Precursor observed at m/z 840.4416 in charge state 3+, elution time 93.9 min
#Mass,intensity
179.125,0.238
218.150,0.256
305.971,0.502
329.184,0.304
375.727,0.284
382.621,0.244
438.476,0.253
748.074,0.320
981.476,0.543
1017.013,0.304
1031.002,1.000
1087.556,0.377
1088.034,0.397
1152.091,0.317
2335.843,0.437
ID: TALLNMDRENREQYQVVIQAK (tentative, 60%)
Identified fragments: y2 at 218.150, y3-NH3 at 329.184, b16++ at 981.476, b17++ at 1031.002, b18++ at 1087.556

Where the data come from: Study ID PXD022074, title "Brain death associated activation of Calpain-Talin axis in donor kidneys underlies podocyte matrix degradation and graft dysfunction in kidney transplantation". The sample was obtained from Homo sapiens. The proteins had been digested by trypsin. The mass spectrometer was Q Exactive HF.